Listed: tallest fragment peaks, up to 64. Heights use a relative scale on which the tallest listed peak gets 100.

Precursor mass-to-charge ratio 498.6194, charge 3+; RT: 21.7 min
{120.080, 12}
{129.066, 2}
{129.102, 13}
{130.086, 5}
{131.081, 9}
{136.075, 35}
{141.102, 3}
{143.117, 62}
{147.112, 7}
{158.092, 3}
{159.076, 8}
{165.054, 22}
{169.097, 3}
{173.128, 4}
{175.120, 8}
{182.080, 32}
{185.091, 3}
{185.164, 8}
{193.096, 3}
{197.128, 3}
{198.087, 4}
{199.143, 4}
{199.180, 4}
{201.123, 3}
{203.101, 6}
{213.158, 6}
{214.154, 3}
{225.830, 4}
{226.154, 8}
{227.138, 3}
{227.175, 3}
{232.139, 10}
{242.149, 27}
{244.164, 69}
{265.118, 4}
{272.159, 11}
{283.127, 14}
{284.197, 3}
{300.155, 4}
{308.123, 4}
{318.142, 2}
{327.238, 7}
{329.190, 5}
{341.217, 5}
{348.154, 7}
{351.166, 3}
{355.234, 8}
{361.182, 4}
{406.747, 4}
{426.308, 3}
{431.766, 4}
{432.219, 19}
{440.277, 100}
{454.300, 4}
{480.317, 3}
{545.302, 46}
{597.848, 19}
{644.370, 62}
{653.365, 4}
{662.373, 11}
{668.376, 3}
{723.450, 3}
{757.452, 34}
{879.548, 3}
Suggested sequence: (+57.02)-IESLDPALLRPGR [75%] / IE(+57.02)SLDPALLRPGR [10%]
These differ only in where the modification sits.
Precursor neutral mass: 1492.836 Da
Explained peaks for the leading candidate: 143.117 is a1 | 158.092 is y1-NH3 | 175.120 is y1 | 232.139 is y2 | 272.159 is a2 | 300.155 is b2 | 329.190 is y3 | 431.766 is y8-NH3++ | 440.277 is y8++ | 597.848 is y11++ | 653.365 is y12-H2O++ | 662.373 is y12++ | 879.548 is y8

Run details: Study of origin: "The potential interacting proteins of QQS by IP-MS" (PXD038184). The sample comes from Arabidopsis thaliana. Proteins were digested with trypsin. MS/MS on LTQ, fragmentation by HCD.